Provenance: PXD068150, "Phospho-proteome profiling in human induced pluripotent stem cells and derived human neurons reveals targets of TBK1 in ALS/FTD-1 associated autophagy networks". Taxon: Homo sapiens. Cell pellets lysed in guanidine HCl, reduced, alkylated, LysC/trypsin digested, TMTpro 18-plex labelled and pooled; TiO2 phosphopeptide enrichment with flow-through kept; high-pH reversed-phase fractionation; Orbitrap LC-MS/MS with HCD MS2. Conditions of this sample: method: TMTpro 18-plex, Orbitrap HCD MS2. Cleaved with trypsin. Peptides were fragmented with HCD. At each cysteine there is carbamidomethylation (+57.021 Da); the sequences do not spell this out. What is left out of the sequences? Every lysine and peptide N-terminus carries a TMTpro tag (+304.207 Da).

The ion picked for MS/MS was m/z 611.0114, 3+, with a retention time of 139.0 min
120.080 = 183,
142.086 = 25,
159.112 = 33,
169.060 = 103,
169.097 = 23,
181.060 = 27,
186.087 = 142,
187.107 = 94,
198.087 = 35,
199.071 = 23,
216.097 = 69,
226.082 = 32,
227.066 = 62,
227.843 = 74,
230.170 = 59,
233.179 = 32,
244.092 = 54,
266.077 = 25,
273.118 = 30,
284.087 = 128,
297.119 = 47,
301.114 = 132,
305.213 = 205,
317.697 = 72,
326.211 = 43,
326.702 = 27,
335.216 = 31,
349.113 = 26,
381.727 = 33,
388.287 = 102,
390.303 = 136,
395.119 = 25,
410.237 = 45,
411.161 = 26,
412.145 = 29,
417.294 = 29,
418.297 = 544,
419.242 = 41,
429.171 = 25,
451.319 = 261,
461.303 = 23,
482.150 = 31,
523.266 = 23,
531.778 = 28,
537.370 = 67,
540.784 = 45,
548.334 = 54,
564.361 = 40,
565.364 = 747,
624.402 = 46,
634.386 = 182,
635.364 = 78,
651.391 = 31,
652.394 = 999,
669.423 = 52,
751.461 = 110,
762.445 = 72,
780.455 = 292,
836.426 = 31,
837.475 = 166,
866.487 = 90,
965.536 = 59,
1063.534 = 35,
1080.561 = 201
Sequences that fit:
* LFSQGQDVSNK, high
PTMs: only the fixed ones
Chemical formula: C68[13C]14H133N17[15N]4O25
Theoretical neutral mass: 1830.0133 Da
Error: -0.5 ppm
Bonds covered: 9 of 10
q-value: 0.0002
From protein: Afadin (AFDN, P55196)
Residues: 1797-1807
Organism: Homo sapiens
Order not shown by the fragments: S9-N10
Peak assignments:
immonium F 120.080
internal-VS-CO 159.112
internal-VS-H2O 169.097
internal-QG 186.087
internal-VS 187.107
internal-SQ-H2O 198.087
internal-SQ 216.097
internal-QD 244.092
internal-SQG 273.118
internal-GQD 301.114
whole tag 305.213
y3-H2O++ 317.697
y3++ 326.702
a1 390.303
b1 418.297
internal-QGQD 429.171
y1 451.319
a2 537.370
y2-NH3 548.334
b2 565.364
a3 624.402
b3-H2O 634.386
y3-NH3 635.364
b3 652.394
y4 751.461
b4-H2O 762.445
b4 780.455
b5 837.475
y5 866.487
b6 965.536
b7-NH3 1063.534
b7 1080.561